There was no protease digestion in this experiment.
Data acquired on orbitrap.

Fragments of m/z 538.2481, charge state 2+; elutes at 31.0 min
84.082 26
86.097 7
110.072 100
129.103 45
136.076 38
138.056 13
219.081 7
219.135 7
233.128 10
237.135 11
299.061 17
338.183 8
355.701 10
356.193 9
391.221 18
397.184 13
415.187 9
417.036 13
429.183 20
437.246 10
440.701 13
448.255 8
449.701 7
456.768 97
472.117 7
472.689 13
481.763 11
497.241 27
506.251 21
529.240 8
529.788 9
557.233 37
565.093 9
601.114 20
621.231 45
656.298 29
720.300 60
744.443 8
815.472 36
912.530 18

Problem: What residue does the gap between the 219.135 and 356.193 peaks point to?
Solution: The residue matching the gap of 137.058 is histidine (H), residue mass 137.059.

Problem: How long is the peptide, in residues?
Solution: It contains 9 residues.

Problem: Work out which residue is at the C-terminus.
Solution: The residue is leucine or isoleucine (L/I).

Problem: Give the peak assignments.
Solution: {"y(2)": 219.135, "y(3)": 356.193, "b(5)": 621.231, "b(6)": 720.300, "b(7)^2": 429.183, "y(3)-18": 338.183, "b(5)-64": 557.233, "b(6)-64": 656.298, "p-64^2": 506.251, "p-18^2": 529.240, "imm L/I": 86.097, "imm H": 110.072}

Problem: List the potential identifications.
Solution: RM[Oxidation]SDDVHSL
Confidence: 99%

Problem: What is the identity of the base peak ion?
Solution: m/z 110.072 is due to imm H, that is, the immonium ion of histidine.

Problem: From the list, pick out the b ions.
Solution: b5, b6 and b7.